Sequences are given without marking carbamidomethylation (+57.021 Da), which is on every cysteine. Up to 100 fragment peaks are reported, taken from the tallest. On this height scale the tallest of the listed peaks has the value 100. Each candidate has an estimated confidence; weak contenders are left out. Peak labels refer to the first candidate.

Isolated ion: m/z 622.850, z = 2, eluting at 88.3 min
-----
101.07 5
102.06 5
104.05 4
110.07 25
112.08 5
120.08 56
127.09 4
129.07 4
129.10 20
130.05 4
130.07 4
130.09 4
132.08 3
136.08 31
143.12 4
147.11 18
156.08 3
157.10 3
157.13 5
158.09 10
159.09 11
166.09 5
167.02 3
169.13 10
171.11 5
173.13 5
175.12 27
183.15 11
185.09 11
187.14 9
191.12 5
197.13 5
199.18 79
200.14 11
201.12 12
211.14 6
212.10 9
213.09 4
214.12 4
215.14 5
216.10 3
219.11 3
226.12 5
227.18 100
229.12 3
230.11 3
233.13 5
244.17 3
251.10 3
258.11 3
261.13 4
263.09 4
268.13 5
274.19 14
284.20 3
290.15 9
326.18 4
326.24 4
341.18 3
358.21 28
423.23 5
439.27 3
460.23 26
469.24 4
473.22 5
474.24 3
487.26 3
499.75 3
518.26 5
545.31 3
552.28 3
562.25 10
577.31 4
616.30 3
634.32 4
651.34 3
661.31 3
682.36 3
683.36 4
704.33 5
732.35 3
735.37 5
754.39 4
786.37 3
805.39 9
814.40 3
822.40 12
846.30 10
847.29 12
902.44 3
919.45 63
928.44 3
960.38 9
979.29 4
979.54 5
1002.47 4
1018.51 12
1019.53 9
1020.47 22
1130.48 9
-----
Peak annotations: y1 (147.11) | y3 (358.21) | y4 (487.26) | y5 (634.32) | y6 (735.37) | y7 (822.40) | y8 (919.45) | y8²⁺ (460.23) | y9 (1018.51) | b2 (227.18) | b3 (326.24) | y1-H2O (129.10) | y1-NH3 (130.09) | y3-NH3 (341.18) | y4-H2O (469.24) | y5-H2O (616.30) | a2 (199.18) | int(PS-CO) (157.10) | int(VP-CO) (169.13) | int(PS) (185.09) | int(VP) (197.13) | int(PN) (212.10) | int(PSTFE) (562.25) | immonium E (102.06) | immonium F (120.08)
Proposed sequence: ILVPSTFEPNK [very high, 99%]
Elemental formula: C58H93N13O17
Theoretical neutral mass: 1243.6812 Da
Explained intensity: 51%
Bonds covered: 8 of 10
Protein match: Calpain-2 catalytic subunit (CAPN2, P17655)
Location: 483-493
Measured neutral mass: 1243.685 Da
Stretches of unproven order: P9-N10

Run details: The sample was prepared from Homo sapiens. Recorded for this sample: method: Q Exactive, LC-MS/MS. The experiment used HCD for fragmentation.